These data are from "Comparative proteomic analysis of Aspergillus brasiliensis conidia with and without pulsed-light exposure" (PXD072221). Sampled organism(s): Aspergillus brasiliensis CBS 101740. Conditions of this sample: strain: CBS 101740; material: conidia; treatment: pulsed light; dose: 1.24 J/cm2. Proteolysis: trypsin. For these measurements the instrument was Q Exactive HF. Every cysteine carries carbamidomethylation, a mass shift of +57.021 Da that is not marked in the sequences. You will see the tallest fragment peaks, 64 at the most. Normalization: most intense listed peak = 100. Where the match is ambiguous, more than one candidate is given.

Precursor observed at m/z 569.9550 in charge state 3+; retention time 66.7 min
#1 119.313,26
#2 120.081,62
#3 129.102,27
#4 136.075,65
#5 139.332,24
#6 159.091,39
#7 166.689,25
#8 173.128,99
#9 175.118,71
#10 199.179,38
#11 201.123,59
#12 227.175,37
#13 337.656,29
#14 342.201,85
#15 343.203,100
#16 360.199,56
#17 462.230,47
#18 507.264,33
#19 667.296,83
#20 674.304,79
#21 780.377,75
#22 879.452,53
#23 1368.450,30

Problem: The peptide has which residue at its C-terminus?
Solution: R = arginine.

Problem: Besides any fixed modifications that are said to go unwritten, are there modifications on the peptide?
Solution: No, there is none to report.

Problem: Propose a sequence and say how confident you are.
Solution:
  SILSNDAQVLCFGQR - 99%

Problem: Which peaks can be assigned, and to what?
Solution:
- 120.08: F immonium
- 173.13: a2
- 175.12: y1
- 199.18: IL-28 internal
- 201.12: b2
- 227.18: IL internal
- 360.20: y3
- 507.26: y4
- 667.30: y5
- 780.38: y6
- 879.45: y7

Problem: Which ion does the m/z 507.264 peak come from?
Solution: That peak, m/z 507.264, is y4: the last 4 residues (FGQR), charge 1+.